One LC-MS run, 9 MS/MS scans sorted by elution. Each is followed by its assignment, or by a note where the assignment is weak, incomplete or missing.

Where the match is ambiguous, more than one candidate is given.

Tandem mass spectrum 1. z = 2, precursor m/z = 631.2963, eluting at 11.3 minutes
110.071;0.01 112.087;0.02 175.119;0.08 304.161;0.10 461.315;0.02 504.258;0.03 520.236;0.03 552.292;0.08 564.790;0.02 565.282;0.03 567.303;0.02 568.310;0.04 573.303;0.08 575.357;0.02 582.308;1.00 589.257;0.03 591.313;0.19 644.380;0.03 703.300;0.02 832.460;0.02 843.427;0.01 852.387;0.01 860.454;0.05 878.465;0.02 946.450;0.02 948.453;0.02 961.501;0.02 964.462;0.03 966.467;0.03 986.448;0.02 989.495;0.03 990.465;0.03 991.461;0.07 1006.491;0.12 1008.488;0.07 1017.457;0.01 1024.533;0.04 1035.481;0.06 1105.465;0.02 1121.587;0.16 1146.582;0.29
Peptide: [TMTpro]-RNS[Phospho]SEER
Est. probability: 98%
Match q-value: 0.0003 | From protein: Cytokine-like nuclear factor N-PAC (Glyr1, Q922P9)
Fragment assignments:
110.071;0.01 [?] 112.087;0.02 [immonium R-NH3] 175.119;0.08 [y1+] 304.161;0.10 [y2+] 461.315;0.02 [b1+] 504.258;0.03 [?] 520.236;0.03 [y4+] 552.292;0.08 [?] 564.790;0.02 [?] 565.282;0.03 [?] 567.303;0.02 [?] 568.310;0.04 [?] 573.303;0.08 [?] 575.357;0.02 [b2+] 582.308;1.00 [prec-H3PO4++] 589.257;0.03 [y5-H3PO4+] 591.313;0.19 [?] 644.380;0.03 [b3-H3PO4+] 703.300;0.02 [y6-H3PO4+] 832.460;0.02 [?] 843.427;0.01 [?] 852.387;0.01 [?] 860.454;0.05 [b5-H3PO4+] 878.465;0.02 [?] 946.450;0.02 [?] 948.453;0.02 [?] 961.501;0.02 [?] 964.462;0.03 [?] 966.467;0.03 [?] 986.448;0.02 [?] 989.495;0.03 [b6-H3PO4+] 990.465;0.03 [?] 991.461;0.07 [?] 1006.491;0.12 [?] 1008.488;0.07 [?] 1017.457;0.01 [?] 1024.533;0.04 [?] 1035.481;0.06 [?] 1105.465;0.02 [?] 1121.587;0.16 [?] 1146.582;0.29 [?]

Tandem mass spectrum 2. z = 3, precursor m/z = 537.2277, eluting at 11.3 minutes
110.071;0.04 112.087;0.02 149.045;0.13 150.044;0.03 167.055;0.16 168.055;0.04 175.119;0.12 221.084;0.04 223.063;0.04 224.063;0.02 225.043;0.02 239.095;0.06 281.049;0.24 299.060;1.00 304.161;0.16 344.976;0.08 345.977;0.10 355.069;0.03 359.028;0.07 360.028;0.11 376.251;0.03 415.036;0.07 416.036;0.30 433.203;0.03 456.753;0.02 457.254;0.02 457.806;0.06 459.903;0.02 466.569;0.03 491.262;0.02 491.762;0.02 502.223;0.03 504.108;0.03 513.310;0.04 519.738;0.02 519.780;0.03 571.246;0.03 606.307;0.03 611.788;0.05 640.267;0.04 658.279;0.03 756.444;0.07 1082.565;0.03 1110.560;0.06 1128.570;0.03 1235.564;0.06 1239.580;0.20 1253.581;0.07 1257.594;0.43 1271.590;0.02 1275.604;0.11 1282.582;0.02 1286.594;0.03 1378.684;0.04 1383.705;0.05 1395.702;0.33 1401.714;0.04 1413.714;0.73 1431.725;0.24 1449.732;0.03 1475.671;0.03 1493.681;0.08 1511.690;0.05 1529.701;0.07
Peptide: [TMTpro]-AHSRSS[Phospho]S[Phospho]EER
Est. probability: 45%
Close rivals: [TMTpro]-AHSRS[Phospho]SS[Phospho]EER, probability 35%; [TMTpro]-AHS[Phospho]RSSS[Phospho]EER, probability 5%
From protein: Nuclear speckle splicing regulatory protein 1 (Nsrp1, Q5NCR9)
Fragment assignments, taking the likeliest candidate:
110.071;0.04 [immonium H] 112.087;0.02 [immonium R-NH3] 149.045;0.13 [?] 150.044;0.03 [?] 167.055;0.16 [?] 168.055;0.04 [?] 175.119;0.12 [y1+] 221.084;0.04 [?] 223.063;0.04 [?] 224.063;0.02 [?] 225.043;0.02 [?] 239.095;0.06 [?] 281.049;0.24 [?] 299.060;1.00 [?] 304.161;0.16 [y2+] 344.976;0.08 [?] 345.977;0.10 [?] 355.069;0.03 [?] 359.028;0.07 [?] 360.028;0.11 [?] 376.251;0.03 [b1+] 415.036;0.07 [?] 416.036;0.30 [?] 433.203;0.03 [y3+] 456.753;0.02 [b6-H3PO4++] 457.254;0.02 [b6-H3PO4++ isotope] 457.806;0.06 [?] 459.903;0.02 [?] 466.569;0.03 [?] 491.262;0.02 [?] 491.762;0.02 [?] 502.223;0.03 [y4-H3PO4+] 504.108;0.03 [?] 513.310;0.04 [b2+] 519.738;0.02 [?] 519.780;0.03 [?] 571.246;0.03 [?] 606.307;0.03 [?] 611.788;0.05 [?] 640.267;0.04 [?] 658.279;0.03 [?] 756.444;0.07 [b4+] 1082.565;0.03 [?] 1110.560;0.06 [?] 1128.570;0.03 [?] 1235.564;0.06 [?] 1239.580;0.20 [?] 1253.581;0.07 [?] 1257.594;0.43 [?] 1271.590;0.02 [?] 1275.604;0.11 [?] 1282.582;0.02 [?] 1286.594;0.03 [?] 1378.684;0.04 [?] 1383.705;0.05 [?] 1395.702;0.33 [?] 1401.714;0.04 [?] 1413.714;0.73 [?] 1431.725;0.24 [?] 1449.732;0.03 [?] 1475.671;0.03 [?] 1493.681;0.08 [?] 1511.690;0.05 [?] 1529.701;0.07 [?]

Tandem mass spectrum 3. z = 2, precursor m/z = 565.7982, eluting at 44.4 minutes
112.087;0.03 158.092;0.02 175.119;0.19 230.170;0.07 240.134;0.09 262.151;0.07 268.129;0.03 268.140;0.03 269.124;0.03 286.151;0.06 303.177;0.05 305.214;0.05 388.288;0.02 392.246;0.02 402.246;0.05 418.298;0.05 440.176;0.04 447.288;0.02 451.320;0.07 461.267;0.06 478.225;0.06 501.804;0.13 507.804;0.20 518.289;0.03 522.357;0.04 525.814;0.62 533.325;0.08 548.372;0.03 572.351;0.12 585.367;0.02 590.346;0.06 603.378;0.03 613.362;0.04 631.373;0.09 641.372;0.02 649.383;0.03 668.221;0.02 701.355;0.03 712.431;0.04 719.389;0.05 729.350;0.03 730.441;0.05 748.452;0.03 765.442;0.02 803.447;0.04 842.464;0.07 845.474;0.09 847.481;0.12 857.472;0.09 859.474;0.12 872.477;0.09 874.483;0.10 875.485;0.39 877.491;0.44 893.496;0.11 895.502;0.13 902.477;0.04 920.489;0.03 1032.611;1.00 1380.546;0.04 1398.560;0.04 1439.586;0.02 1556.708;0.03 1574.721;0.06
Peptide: [TMTpro]-SS[Phospho]GLVQR
Est. probability: 90%
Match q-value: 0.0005 | From protein: Golgi phosphoprotein 3 (Golph3, Q9CRA5)
Fragment assignments:
112.087;0.03 [immonium R-NH3] 158.092;0.02 [y1-NH3+] 175.119;0.19 [y1+] 230.170;0.07 [?] 240.134;0.09 [?] 262.151;0.07 [?] 268.129;0.03 [?] 268.140;0.03 [?] 269.124;0.03 [?] 286.151;0.06 [y2-NH3+] 303.177;0.05 [y2+] 305.214;0.05 [whole tag] 388.288;0.02 [?] 392.246;0.02 [b1+] 402.246;0.05 [y3+] 418.298;0.05 [?] 440.176;0.04 [?] 447.288;0.02 [?] 451.320;0.07 [?] 461.267;0.06 [b2-H3PO4+] 478.225;0.06 [?] 501.804;0.13 [?] 507.804;0.20 [?] 518.289;0.03 [b3-H3PO4+] 522.357;0.04 [?] 525.814;0.62 [?] 533.325;0.08 [?] 548.372;0.03 [?] 572.351;0.12 [y5+] 585.367;0.02 [?] 590.346;0.06 [?] 603.378;0.03 [?] 613.362;0.04 [?] 631.373;0.09 [b4-H3PO4+] 641.372;0.02 [y6-H3PO4+] 649.383;0.03 [?] 668.221;0.02 [?] 701.355;0.03 [a4+] 712.431;0.04 [?] 719.389;0.05 [?] 729.350;0.03 [b4+] 730.441;0.05 [b5-H3PO4+] 748.452;0.03 [?] 765.442;0.02 [?] 803.447;0.04 [?] 842.464;0.07 [?] 845.474;0.09 [?] 847.481;0.12 [?] 857.472;0.09 [?] 859.474;0.12 [?] 872.477;0.09 [?] 874.483;0.10 [?] 875.485;0.39 [?] 877.491;0.44 [?] 893.496;0.11 [?] 895.502;0.13 [?] 902.477;0.04 [?] 920.489;0.03 [?] 1032.611;1.00 [?] 1380.546;0.04 [?] 1398.560;0.04 [?] 1439.586;0.02 [?] 1556.708;0.03 [?] 1574.721;0.06 [?]

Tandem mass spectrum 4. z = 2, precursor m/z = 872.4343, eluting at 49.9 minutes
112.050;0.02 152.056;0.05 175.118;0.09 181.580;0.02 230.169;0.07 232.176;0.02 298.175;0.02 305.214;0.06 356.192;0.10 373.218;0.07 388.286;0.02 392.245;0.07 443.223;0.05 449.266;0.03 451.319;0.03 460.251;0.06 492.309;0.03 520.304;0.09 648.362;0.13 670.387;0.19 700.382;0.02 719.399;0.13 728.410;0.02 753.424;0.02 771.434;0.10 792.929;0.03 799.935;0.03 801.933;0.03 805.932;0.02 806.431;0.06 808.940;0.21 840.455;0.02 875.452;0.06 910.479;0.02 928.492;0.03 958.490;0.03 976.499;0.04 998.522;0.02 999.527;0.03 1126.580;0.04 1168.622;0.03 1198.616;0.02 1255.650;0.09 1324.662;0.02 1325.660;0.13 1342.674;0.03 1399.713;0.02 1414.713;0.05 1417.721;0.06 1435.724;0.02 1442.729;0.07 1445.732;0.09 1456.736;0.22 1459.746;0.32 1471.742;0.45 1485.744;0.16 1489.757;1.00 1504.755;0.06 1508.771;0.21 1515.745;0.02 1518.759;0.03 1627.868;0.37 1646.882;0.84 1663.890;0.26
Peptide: [TMTpro]-SGAQASS[Phospho]TPLSPTR
Est. probability: 90%
Close rivals: [TMTpro]-SGAQASST[Phospho]PLSPTR, probability 5%
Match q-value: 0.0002 | From protein: Prelamin-A/C (Lmna, P48678)
Fragment assignments, taking the likeliest candidate:
112.050;0.02 [?] 152.056;0.05 [?] 175.118;0.09 [y1+] 181.580;0.02 [?] 230.169;0.07 [?] 232.176;0.02 [?] 298.175;0.02 [PLS internal] 305.214;0.06 [whole tag] 356.192;0.10 [y3-NH3+] 373.218;0.07 [y3+] 388.286;0.02 [?] 392.245;0.07 [b1+] 443.223;0.05 [y4-NH3+] 449.266;0.03 [b2+] 451.319;0.03 [?] 460.251;0.06 [y4+] 492.309;0.03 [a3+] 520.304;0.09 [b3+] 648.362;0.13 [b4+] 670.387;0.19 [y6+] 700.382;0.02 [?] 719.399;0.13 [b5+] 728.410;0.02 [?] 753.424;0.02 [y7-H2O+] 771.434;0.10 [y7+] 792.929;0.03 [?] 799.935;0.03 [?] 801.933;0.03 [?] 805.932;0.02 [?] 806.431;0.06 [b6+] 808.940;0.21 [?] 840.455;0.02 [y8-H3PO4+] 875.452;0.06 [b7-H3PO4+] 910.479;0.02 [?] 928.492;0.03 [?] 958.490;0.03 [?] 976.499;0.04 [b8-H3PO4+] 998.522;0.02 [y10-H3PO4+] 999.527;0.03 [?] 1126.580;0.04 [y11-H3PO4+] 1168.622;0.03 [?] 1198.616;0.02 [?] 1255.650;0.09 [?] 1324.662;0.02 [?] 1325.660;0.13 [?] 1342.674;0.03 [?] 1399.713;0.02 [?] 1414.713;0.05 [?] 1417.721;0.06 [?] 1435.724;0.02 [?] 1442.729;0.07 [?] 1445.732;0.09 [?] 1456.736;0.22 [?] 1459.746;0.32 [?] 1471.742;0.45 [?] 1485.744;0.16 [?] 1489.757;1.00 [?] 1504.755;0.06 [?] 1508.771;0.21 [?] 1515.745;0.02 [?] 1518.759;0.03 [?] 1627.868;0.37 [?] 1646.882;0.84 [?] 1663.890;0.26 [?]

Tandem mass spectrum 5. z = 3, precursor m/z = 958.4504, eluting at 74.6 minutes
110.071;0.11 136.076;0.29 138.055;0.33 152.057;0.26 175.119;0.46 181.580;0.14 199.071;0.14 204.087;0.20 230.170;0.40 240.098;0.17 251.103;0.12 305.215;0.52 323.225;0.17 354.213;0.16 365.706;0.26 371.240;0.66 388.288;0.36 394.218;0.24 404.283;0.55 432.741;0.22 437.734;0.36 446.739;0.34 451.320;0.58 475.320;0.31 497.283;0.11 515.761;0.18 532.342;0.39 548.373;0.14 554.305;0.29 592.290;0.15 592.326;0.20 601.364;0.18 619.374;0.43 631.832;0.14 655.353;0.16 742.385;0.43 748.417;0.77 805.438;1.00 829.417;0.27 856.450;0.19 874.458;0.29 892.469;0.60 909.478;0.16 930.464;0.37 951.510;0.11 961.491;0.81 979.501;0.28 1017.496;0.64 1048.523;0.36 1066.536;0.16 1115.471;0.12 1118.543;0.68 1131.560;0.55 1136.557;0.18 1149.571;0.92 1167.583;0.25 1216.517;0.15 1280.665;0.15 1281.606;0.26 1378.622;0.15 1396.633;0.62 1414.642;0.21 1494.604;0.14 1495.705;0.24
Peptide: [TMTpro]-VAGSEGSSSTLVDYTSTSSTGGS[Phospho]PVR
Est. probability: 99%
From protein: E3 ubiquitin-protein ligase RBBP6 (Rbbp6, P97868)
Fragment assignments:
110.071;0.11 [?] 136.076;0.29 [immonium Y] 138.055;0.33 [?] 152.057;0.26 [?] 175.119;0.46 [y1+] 181.580;0.14 [?] 199.071;0.14 [?] 204.087;0.20 [?] 230.170;0.40 [?] 240.098;0.17 [?] 251.103;0.12 [?] 305.215;0.52 [whole tag] 323.225;0.17 [?] 354.213;0.16 [y3-NH3+] 365.706;0.26 [?] 371.240;0.66 [y3+] 388.288;0.36 [?] 394.218;0.24 [?] 404.283;0.55 [b1+] 432.741;0.22 [?] 437.734;0.36 [?] 446.739;0.34 [?] 451.320;0.58 [?] 475.320;0.31 [b2+] 497.283;0.11 [y5-H3PO4+] 515.761;0.18 [?] 532.342;0.39 [b3+] 548.373;0.14 [?] 554.305;0.29 [y6-H3PO4+] 592.290;0.15 [?] 592.326;0.20 [?] 601.364;0.18 [b4-H2O+] 619.374;0.43 [b4+] 631.832;0.14 [?] 655.353;0.16 [y7-H3PO4+] 742.385;0.43 [y8-H3PO4+] 748.417;0.77 [b5+] 805.438;1.00 [b6+] 829.417;0.27 [y9-H3PO4+] 856.450;0.19 [?] 874.458;0.29 [b7-H2O+] 892.469;0.60 [b7+] 909.478;0.16 [?] 930.464;0.37 [y10-H3PO4+] 951.510;0.11 [a8+] 961.491;0.81 [b8-H2O+] 979.501;0.28 [b8+] 1017.496;0.64 [y11-H3PO4+] 1048.523;0.36 [b9-H2O+] 1066.536;0.16 [b9+] 1115.471;0.12 [y11+] 1118.543;0.68 [y12-H3PO4+] 1131.560;0.55 [?] 1136.557;0.18 [?] 1149.571;0.92 [b10-H2O+] 1167.583;0.25 [b10+] 1216.517;0.15 [y12+] 1280.665;0.15 [b11+] 1281.606;0.26 [y13-H3PO4+] 1378.622;0.15 [?] 1396.633;0.62 [y14-H3PO4+] 1414.642;0.21 [?] 1494.604;0.14 [y14+] 1495.705;0.24 [y15-H3PO4+]

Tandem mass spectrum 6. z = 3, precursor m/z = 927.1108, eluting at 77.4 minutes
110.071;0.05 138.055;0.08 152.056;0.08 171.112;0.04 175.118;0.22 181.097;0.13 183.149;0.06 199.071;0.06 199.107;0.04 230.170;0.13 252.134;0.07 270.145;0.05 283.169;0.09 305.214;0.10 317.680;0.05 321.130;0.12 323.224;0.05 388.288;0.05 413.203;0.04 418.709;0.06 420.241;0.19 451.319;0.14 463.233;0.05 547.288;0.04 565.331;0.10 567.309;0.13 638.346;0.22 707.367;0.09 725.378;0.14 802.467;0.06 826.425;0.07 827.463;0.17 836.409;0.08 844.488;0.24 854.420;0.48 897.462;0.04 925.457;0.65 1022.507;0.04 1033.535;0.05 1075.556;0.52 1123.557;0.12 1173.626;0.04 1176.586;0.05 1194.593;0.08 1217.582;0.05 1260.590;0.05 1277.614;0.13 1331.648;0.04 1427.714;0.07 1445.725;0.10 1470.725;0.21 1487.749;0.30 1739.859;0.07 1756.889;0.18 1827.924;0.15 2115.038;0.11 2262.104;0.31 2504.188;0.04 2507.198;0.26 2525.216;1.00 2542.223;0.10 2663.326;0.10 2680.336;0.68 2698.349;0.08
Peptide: [TMTpro]-DFASEAPTAPLSDAC[Carbamidomethyl]PLS[Phospho]PHRR
Est. probability: 98%
Fragment assignments:
110.071;0.05 [immonium H] 138.055;0.08 [?] 152.056;0.08 [?] 171.112;0.04 [PT-CO internal] 175.118;0.22 [y1+] 181.097;0.13 [PT-H2O internal] 183.149;0.06 [?] 199.071;0.06 [?] 199.107;0.04 [PT internal] 230.170;0.13 [?] 252.134;0.07 [APT-H2O internal] 270.145;0.05 [APT internal] 283.169;0.09 [y4++] 305.214;0.10 [whole tag] 317.680;0.05 [y5-H3PO4++] 321.130;0.12 [?] 323.224;0.05 [?] 388.288;0.05 [?] 413.203;0.04 [PLSD internal] 418.709;0.06 [?] 420.241;0.19 [b1+] 451.319;0.14 [?] 463.233;0.05 [?] 547.288;0.04 [?] 565.331;0.10 [y4+] 567.309;0.13 [b2+] 638.346;0.22 [b3+] 707.367;0.09 [b4-H2O+] 725.378;0.14 [b4+] 802.467;0.06 [?] 826.425;0.07 [a5+] 827.463;0.17 [?] 836.409;0.08 [b5-H2O+] 844.488;0.24 [y7-H3PO4+] 854.420;0.48 [b5+] 897.462;0.04 [a6+] 925.457;0.65 [b6+] 1022.507;0.04 [b7+] 1033.535;0.05 [?] 1075.556;0.52 [y9-H3PO4+] 1123.557;0.12 [b8+] 1173.626;0.04 [?] 1176.586;0.05 [b9-H2O+] 1194.593;0.08 [b9+] 1217.582;0.05 [?] 1260.590;0.05 [?] 1277.614;0.13 [y11-H3PO4+] 1331.648;0.04 [?] 1427.714;0.07 [?] 1445.725;0.10 [?] 1470.725;0.21 [?] 1487.749;0.30 [y13-H3PO4+] 1739.859;0.07 [?] 1756.889;0.18 [y16-H3PO4+] 1827.924;0.15 [y17-H3PO4+] 2115.038;0.11 [y20-H3PO4+] 2262.104;0.31 [y21-H3PO4+] 2504.188;0.04 [?] 2507.198;0.26 [?] 2525.216;1.00 [?] 2542.223;0.10 [?] 2663.326;0.10 [?] 2680.336;0.68 [?] 2698.349;0.08 [?]

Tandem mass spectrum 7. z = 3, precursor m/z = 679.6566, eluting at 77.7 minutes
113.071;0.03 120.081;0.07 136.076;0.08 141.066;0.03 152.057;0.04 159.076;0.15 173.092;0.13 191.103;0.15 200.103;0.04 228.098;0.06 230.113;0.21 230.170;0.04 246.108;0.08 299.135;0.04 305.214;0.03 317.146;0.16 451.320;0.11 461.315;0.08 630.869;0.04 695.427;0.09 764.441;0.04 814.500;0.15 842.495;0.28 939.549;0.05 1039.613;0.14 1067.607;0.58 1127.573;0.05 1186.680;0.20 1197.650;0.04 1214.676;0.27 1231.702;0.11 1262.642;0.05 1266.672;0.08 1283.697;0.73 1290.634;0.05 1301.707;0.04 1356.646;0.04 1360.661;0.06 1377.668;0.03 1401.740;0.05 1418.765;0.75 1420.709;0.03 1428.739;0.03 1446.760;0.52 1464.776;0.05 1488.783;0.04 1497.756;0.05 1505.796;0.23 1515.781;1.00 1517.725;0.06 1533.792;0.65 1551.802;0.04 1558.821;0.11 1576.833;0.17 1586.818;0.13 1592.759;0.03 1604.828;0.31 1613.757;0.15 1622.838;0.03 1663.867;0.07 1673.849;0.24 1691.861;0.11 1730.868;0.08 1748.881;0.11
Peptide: [TMTpro]-RPHFPQFSYSASGT[Phospho]A
Est. probability: 50%
Close rivals: [TMTpro]-RPHFPQFSYSAS[Phospho]GTA, probability 40%
From protein: RAC-alpha serine/threonine-protein kinase (Akt1, P31750)
Fragment assignments, taking the likeliest candidate:
113.071;0.03 [?] 120.081;0.07 [immonium F] 136.076;0.08 [immonium Y] 141.066;0.03 [SA-H2O internal] 152.057;0.04 [?] 159.076;0.15 [SA internal] 173.092;0.13 [y2-H3PO4+] 191.103;0.15 [?] 200.103;0.04 [?] 228.098;0.06 [SAS-H2O internal] 230.113;0.21 [y3-H3PO4+] 230.170;0.04 [?] 246.108;0.08 [SAS internal] 299.135;0.04 [?] 305.214;0.03 [whole tag] 317.146;0.16 [y4-H3PO4+] 451.320;0.11 [?] 461.315;0.08 [b1+] 630.869;0.04 [?] 695.427;0.09 [b3+] 764.441;0.04 [?] 814.500;0.15 [a4+] 842.495;0.28 [b4+] 939.549;0.05 [b5+] 1039.613;0.14 [a6+] 1067.607;0.58 [b6+] 1127.573;0.05 [?] 1186.680;0.20 [a7+] 1197.650;0.04 [b7-NH3+] 1214.676;0.27 [b7+] 1231.702;0.11 [?] 1262.642;0.05 [?] 1266.672;0.08 [?] 1283.697;0.73 [b8-H2O+] 1290.634;0.05 [?] 1301.707;0.04 [b8+] 1356.646;0.04 [?] 1360.661;0.06 [?] 1377.668;0.03 [?] 1401.740;0.05 [?] 1418.765;0.75 [?] 1420.709;0.03 [?] 1428.739;0.03 [?] 1446.760;0.52 [b9-H2O+] 1464.776;0.05 [b9+] 1488.783;0.04 [?] 1497.756;0.05 [?] 1505.796;0.23 [?] 1515.781;1.00 [?] 1517.725;0.06 [?] 1533.792;0.65 [b10-H2O+] 1551.802;0.04 [b10+] 1558.821;0.11 [?] 1576.833;0.17 [?] 1586.818;0.13 [?] 1592.759;0.03 [?] 1604.828;0.31 [b11-H2O+] 1613.757;0.15 [?] 1622.838;0.03 [b11+] 1663.867;0.07 [?] 1673.849;0.24 [?] 1691.861;0.11 [b12-H2O+] 1730.868;0.08 [?] 1748.881;0.11 [b13-H2O+]

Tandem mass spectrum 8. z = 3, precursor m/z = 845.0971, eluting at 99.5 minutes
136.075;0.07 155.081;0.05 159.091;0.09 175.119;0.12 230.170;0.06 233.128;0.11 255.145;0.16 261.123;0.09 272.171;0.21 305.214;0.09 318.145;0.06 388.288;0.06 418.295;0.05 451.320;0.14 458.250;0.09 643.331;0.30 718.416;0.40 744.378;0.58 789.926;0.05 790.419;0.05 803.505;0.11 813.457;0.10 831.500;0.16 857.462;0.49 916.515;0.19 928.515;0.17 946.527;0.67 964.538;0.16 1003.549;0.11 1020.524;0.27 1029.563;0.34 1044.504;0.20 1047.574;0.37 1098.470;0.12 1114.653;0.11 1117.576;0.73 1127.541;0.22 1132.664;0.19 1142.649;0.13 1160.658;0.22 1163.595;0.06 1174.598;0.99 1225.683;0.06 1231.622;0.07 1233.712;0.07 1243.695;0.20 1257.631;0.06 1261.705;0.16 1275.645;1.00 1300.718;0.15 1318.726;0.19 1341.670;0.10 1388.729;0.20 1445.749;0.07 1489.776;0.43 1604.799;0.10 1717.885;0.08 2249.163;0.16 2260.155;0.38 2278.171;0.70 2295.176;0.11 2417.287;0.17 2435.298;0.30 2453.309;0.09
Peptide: [TMTpro]-RTSS[Phospho]LDTITGPYLTGQWPR
Est. probability: 55%
Close rivals: [TMTpro]-RTS[Phospho]SLDTITGPYLTGQWPR, probability 30%; [TMTpro]-RT[Phospho]SSLDTITGPYLTGQWPR, probability 10%
From protein: Glucocorticoid-induced transcript 1 protein (Glcci1, Q8K3I9)
Fragment assignments, taking the likeliest candidate:
136.075;0.07 [immonium Y] 155.081;0.05 [GP internal] 159.091;0.09 [immonium W] 175.119;0.12 [y1+] 230.170;0.06 [?] 233.128;0.11 [PY-CO internal] 255.145;0.16 [y2-NH3+] 261.123;0.09 [PY internal] 272.171;0.21 [y2+] 305.214;0.09 [whole tag] 318.145;0.06 [GPY internal] 388.288;0.06 [?] 418.295;0.05 [?] 451.320;0.14 [?] 458.250;0.09 [y3+] 643.331;0.30 [y5+] 718.416;0.40 [b4-H3PO4+] 744.378;0.58 [y6+] 789.926;0.05 [b12-H3PO4++] 790.419;0.05 [?] 803.505;0.11 [?] 813.457;0.10 [?] 831.500;0.16 [b5-H3PO4+] 857.462;0.49 [y7+] 916.515;0.19 [?] 928.515;0.17 [?] 946.527;0.67 [b6-H3PO4+] 964.538;0.16 [?] 1003.549;0.11 [?] 1020.524;0.27 [y8+] 1029.563;0.34 [?] 1044.504;0.20 [b6+] 1047.574;0.37 [b7-H3PO4+] 1098.470;0.12 [?] 1114.653;0.11 [?] 1117.576;0.73 [y9+] 1127.541;0.22 [b7-H2O+] 1132.664;0.19 [?] 1142.649;0.13 [?] 1160.658;0.22 [b8-H3PO4+] 1163.595;0.06 [?] 1174.598;0.99 [y10+] 1225.683;0.06 [?] 1231.622;0.07 [?] 1233.712;0.07 [?] 1243.695;0.20 [?] 1257.631;0.06 [y11-H2O+] 1261.705;0.16 [b9-H3PO4+] 1275.645;1.00 [y11+] 1300.718;0.15 [?] 1318.726;0.19 [b10-H3PO4+] 1341.670;0.10 [b9-H2O+] 1388.729;0.20 [y12+] 1445.749;0.07 [?] 1489.776;0.43 [y13+] 1604.799;0.10 [y14+] 1717.885;0.08 [y15+] 2249.163;0.16 [?] 2260.155;0.38 [?] 2278.171;0.70 [?] 2295.176;0.11 [?] 2417.287;0.17 [?] 2435.298;0.30 [?] 2453.309;0.09 [?]

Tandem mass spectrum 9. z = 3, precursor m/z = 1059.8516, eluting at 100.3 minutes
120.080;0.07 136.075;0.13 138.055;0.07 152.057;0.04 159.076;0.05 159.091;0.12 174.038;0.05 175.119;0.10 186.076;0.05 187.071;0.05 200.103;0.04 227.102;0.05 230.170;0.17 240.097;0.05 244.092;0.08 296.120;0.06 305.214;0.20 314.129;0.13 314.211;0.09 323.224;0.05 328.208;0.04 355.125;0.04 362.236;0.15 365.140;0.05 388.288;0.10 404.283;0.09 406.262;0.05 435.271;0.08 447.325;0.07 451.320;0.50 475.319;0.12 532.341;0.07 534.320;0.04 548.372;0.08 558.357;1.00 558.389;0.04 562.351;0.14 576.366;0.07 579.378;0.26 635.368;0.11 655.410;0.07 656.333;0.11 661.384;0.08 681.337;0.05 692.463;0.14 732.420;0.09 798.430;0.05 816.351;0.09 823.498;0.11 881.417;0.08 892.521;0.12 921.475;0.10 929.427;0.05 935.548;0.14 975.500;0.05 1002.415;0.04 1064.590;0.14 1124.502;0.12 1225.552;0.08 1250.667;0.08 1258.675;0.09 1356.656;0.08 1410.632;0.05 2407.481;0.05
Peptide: [TMTpro]-GLT[Phospho]PPASYNADGEQAAWENELQK[TMTpro]
Est. probability: 99%
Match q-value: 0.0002 | From protein: ELKS/RAB6-interacting/CAST family member 1 (Erc1, F8VPM7)
Fragment assignments:
120.080;0.07 [?] 136.075;0.13 [immonium Y] 138.055;0.07 [?] 152.057;0.04 [?] 159.076;0.05 [AS internal] 159.091;0.12 [immonium W] 174.038;0.05 [?] 175.119;0.10 [?] 186.076;0.05 [?] 187.071;0.05 [AD internal] 200.103;0.04 [QA internal] 227.102;0.05 [?] 230.170;0.17 [?] 240.097;0.05 [?] 244.092;0.08 [EN internal] 296.120;0.06 [?] 305.214;0.20 [whole tag] 314.129;0.13 [?] 314.211;0.09 [?] 323.224;0.05 [?] 328.208;0.04 [?] 355.125;0.04 [?] 362.236;0.15 [b1+] 365.140;0.05 [?] 388.288;0.10 [?] 404.283;0.09 [?] 406.262;0.05 [?] 435.271;0.08 [?] 447.325;0.07 [a2+] 451.320;0.50 [y1+] 475.319;0.12 [b2+] 532.341;0.07 [?] 534.320;0.04 [?] 548.372;0.08 [?] 558.357;1.00 [b3-H3PO4+] 558.389;0.04 [?] 562.351;0.14 [y2-NH3+] 576.366;0.07 [?] 579.378;0.26 [y2+] 635.368;0.11 [?] 655.410;0.07 [b4-H3PO4+] 656.333;0.11 [b3+] 661.384;0.08 [?] 681.337;0.05 [?] 692.463;0.14 [y3+] 732.420;0.09 [?] 798.430;0.05 [?] 816.351;0.09 [?] 823.498;0.11 [b6-H3PO4+] 881.417;0.08 [?] 892.521;0.12 [?] 921.475;0.10 [b6+] 929.427;0.05 [?] 935.548;0.14 [y5+] 975.500;0.05 [?] 1002.415;0.04 [?] 1064.590;0.14 [y6+] 1124.502;0.12 [?] 1225.552;0.08 [?] 1250.667;0.08 [y7+] 1258.675;0.09 [b10-H3PO4+] 1356.656;0.08 [b10+] 1410.632;0.05 [?] 2407.481;0.05 [?]

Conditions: Sample from Mus musculus. The sample: material: chondrocytes; extract: phosphopeptide enriched (Fe-NTA); fraction: 03. The digestion used trypsin. The mass spectrometer was Orbitrap Fusion Lumos.